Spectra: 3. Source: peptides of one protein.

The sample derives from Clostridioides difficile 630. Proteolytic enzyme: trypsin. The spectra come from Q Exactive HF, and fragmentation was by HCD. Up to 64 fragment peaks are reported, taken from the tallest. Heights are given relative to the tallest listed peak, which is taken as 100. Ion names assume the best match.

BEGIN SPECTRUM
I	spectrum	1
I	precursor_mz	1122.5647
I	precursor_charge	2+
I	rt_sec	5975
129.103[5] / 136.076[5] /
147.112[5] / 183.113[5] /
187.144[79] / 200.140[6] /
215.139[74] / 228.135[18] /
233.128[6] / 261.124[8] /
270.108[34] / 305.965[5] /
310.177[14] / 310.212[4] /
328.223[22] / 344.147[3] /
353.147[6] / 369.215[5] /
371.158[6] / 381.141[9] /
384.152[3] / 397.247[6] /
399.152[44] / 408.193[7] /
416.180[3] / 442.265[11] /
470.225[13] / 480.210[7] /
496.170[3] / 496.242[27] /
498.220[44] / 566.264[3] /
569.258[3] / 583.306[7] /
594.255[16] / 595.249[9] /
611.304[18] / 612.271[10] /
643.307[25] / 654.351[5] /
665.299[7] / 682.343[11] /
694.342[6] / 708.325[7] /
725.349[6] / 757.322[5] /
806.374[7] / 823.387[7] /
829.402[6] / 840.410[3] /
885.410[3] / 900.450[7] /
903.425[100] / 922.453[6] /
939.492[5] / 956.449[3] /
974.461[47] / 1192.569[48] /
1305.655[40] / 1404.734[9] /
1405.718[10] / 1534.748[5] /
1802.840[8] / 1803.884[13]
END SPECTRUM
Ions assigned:
- y1, 147.112
- y2, 310.177
- y4, 496.242
- y5, 643.307
- y6, 806.374
- y7, 903.425
- y8, 974.461
- y10, 1192.569
- y11, 1305.655
- y12, 1404.734
- b2, 215.139
- b3, 328.223
- b4, 442.265
- b8, 840.410
- y1-18, 129.103
- y7-18, 885.410
- y8-18, 956.449
- b3-18, 310.212
- b7-17, 694.342
- b8-17, 823.387
- b9-17, 922.453
- a2, 187.144
- int. LN-28, 200.140
- int. LN, 228.135
- int. PY-28, 233.128
- int. PY, 261.124
- int. PGD, 270.108
- int. DEV, 344.147
- int. NPGD, 384.152
- int. PGDE, 399.152
- int. PYF, 408.193
- int. PGDEV, 498.220
- int. PYFGE, 594.255
- int. PGDEVI, 611.304
- int. PYFGEY, 757.322
- immonium Y, 136.076
Top candidate: TLLNPGDEVIAFAPYFGEYK [high, 99%]

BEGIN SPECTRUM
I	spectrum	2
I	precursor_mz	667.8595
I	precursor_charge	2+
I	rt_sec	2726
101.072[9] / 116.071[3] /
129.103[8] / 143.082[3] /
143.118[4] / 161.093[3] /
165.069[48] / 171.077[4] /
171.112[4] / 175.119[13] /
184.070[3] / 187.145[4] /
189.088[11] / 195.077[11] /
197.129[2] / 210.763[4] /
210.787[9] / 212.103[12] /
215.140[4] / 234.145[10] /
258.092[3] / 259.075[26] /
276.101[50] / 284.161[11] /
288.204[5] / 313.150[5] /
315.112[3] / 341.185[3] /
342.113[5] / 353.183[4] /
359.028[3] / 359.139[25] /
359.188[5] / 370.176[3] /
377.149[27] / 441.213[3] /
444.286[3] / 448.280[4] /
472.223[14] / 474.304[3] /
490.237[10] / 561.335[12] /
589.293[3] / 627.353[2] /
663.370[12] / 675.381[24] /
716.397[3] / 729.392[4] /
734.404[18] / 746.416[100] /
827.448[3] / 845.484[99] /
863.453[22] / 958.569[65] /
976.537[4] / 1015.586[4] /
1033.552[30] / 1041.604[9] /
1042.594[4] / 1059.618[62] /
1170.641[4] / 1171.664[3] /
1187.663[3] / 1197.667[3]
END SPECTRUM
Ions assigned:
- y1, 175.119
- y2, 288.204
- y4, 474.304
- y5, 561.335
- y6, 675.381
- y7, 746.416
- y8, 845.484
- y9, 958.569
- y10, 1059.618
- b2, 276.101
- b3, 377.149
- b4, 490.237
- y7-17, 729.392
- y10-18, 1041.604
- y10-17, 1042.594
- y11-17, 1170.641
- b2-64, 212.103
- b2-18, 258.092
- b2-17, 259.075
- b3-64, 313.150
- b3-18, 359.139
- b4-18, 472.223
- int. VA-28, 143.118
- int. VA, 171.112
- int. TL-28, 187.145
- int. TL-18, 197.129
- int. TL, 215.140
- immonium Q, 101.072
Top candidate: M[+15.9949]QTLVANSSVIR [high, 99%]

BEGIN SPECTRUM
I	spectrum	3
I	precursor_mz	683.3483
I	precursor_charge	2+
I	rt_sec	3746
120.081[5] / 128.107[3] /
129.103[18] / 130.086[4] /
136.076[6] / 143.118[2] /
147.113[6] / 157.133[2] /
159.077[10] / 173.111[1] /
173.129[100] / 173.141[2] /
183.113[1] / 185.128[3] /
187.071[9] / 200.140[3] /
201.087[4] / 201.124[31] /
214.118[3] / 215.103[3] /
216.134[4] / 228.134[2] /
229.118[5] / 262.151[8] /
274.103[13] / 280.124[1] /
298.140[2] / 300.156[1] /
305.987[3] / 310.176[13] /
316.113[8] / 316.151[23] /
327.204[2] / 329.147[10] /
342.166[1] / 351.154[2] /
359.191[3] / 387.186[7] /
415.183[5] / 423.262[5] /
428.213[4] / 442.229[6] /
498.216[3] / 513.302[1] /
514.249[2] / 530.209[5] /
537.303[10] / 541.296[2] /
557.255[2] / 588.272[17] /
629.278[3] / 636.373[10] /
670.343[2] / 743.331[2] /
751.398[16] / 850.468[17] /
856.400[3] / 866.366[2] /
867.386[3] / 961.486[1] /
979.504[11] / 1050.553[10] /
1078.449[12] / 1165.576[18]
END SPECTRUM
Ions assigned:
- y1, 147.113
- y2, 310.176
- y3, 423.262
- y4, 537.303
- y5, 636.373
- y6, 751.398
- y7, 850.468
- y8, 979.504
- y9, 1050.553
- y10, 1165.576
- b2, 201.124
- b3, 316.151
- b4, 387.186
- y1-18, 129.103
- y1-17, 130.086
- b2-18, 183.113
- b3-18, 298.140
- b5-18, 498.216
- a2, 173.129
- a4, 359.191
- int. DA-28, 159.077
- int. DA, 187.071
- int. NI-28, 200.140
- int. AE, 201.087
- int. VN, 214.118
- int. VD, 215.103
- int. NI, 228.134
- int. LD, 229.118
- int. LDA, 300.156
- int. DAE, 316.113
- int. VNI, 327.204
- int. DVN, 329.147
- int. DAEV, 415.183
- int. VDVN, 428.213
- int. DVNI, 442.229
- immonium Y, 136.076
Top candidate: SLDAEVDVNIYK [high, 99%]

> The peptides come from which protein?
Aminotransferase (CD630_28280, Q183R4).

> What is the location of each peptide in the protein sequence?
MQTLVANSSVIR (9-20), TLLNPGDEVIAFAPYFGEYK (119-138), SLDAEVDVNIYK (299-310).

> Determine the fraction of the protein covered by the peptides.
11% of the sequence (44 out of 399 residues).